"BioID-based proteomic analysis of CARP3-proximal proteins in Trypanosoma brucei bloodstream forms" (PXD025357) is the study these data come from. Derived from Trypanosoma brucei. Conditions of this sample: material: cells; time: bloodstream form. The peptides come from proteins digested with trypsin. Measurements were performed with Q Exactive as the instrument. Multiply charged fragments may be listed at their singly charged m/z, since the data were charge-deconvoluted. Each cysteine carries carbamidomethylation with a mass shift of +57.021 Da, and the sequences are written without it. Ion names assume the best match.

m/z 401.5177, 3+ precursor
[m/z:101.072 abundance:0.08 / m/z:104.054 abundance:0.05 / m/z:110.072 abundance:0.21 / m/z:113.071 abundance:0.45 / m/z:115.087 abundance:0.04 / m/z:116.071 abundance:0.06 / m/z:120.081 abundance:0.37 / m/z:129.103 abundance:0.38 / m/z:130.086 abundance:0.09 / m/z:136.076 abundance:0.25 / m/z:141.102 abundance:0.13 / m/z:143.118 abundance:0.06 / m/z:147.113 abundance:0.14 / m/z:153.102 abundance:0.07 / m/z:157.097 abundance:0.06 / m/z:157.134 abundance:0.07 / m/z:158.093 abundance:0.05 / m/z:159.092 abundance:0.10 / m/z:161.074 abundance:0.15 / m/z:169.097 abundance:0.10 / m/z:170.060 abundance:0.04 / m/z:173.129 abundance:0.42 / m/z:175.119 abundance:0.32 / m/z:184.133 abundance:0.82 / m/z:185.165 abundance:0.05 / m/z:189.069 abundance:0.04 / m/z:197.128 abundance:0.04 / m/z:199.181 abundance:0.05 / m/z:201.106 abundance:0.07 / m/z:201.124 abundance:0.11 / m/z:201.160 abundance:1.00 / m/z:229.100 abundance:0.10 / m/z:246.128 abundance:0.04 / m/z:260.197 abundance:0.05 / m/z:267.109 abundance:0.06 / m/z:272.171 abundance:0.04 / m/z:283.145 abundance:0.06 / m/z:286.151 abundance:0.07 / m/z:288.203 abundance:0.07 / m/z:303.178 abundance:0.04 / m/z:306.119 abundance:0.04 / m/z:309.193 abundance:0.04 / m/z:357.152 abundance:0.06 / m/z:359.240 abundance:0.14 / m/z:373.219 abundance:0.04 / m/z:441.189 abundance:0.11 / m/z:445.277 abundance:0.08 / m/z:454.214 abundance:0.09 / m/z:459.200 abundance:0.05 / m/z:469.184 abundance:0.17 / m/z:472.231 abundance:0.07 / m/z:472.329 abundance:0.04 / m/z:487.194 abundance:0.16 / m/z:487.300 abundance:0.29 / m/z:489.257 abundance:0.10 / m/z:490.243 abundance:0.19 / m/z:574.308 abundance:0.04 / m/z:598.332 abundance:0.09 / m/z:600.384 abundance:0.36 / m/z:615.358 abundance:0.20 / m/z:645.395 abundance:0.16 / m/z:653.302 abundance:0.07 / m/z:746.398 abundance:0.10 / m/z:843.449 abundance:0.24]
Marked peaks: no ion series assigned
Shortlist: no reliable match
Neutral mass: 1201.531 Da